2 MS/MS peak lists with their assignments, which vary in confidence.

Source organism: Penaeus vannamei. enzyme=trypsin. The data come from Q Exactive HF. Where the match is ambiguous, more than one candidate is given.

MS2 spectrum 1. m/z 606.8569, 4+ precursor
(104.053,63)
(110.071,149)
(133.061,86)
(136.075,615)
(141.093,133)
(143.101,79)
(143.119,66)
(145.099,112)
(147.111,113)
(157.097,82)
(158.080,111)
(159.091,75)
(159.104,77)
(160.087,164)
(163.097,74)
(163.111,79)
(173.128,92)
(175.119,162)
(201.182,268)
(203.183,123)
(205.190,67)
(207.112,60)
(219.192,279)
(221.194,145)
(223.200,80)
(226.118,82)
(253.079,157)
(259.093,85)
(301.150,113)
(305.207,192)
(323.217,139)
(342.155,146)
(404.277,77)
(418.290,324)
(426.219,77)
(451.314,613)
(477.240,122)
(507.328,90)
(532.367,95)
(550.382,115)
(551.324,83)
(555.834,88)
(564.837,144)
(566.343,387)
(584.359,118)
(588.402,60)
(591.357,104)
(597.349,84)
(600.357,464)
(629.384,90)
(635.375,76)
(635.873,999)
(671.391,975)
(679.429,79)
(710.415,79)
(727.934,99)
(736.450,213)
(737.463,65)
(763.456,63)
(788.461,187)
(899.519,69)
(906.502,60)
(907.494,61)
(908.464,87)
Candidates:
1. [+304.2054]-RIINEPTAAAIAYGLDK[+304.2054], probability 50%
2. [+304.2054]-RIINEPTAAAIAYGIDK[+304.2054], probability 50%
Marked peaks (first sequence): 451.31: y1, 566.34: y2, 679.43: y3, 736.45: y4, 899.52: y5, 564.84: b7++, 600.36: b8++, 635.87: b9++, 671.39: b10++, 727.93: b11++, 763.46: b12++, 555.83: b7-H2O++, 591.36: b8-H2O++, 136.08: immonium Y

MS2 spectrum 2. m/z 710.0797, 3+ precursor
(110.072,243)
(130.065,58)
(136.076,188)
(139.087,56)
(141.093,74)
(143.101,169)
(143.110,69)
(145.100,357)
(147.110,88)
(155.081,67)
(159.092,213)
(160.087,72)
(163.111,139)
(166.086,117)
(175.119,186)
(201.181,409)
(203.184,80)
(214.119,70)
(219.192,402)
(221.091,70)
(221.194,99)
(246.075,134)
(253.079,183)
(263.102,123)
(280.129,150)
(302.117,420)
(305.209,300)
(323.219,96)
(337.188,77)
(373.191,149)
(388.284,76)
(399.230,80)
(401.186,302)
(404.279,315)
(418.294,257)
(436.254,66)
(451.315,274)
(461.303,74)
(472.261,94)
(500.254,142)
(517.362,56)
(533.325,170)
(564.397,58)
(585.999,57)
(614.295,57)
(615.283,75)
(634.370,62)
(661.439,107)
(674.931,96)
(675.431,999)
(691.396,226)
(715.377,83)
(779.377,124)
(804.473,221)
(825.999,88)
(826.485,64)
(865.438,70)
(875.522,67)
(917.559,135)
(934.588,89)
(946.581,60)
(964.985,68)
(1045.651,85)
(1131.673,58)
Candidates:
1. [+304.2054]-VETGILK[+304.2054]P[+15.9949]GMVVNF, probability 75%
2. [+304.2054]-VETGILK[+304.2054]PGM[+15.9949]VVNF, probability 20%
Marked peaks (first sequence): 166.09: y1, 280.13: y2, 779.38: y7, 404.28: b1, 533.33: b2, 634.37: b3, 691.40: b4, 804.47: b5, 917.56: b6, 675.43: b7++, 826.00: b10++, 875.52: b11++, 263.10: y2-NH3, 302.12: P[+15.9949]GM internal, 401.19: P[+15.9949]GMV internal, 500.25: P[+15.9949]GMVV internal, 614.30: P[+15.9949]GMVVN internal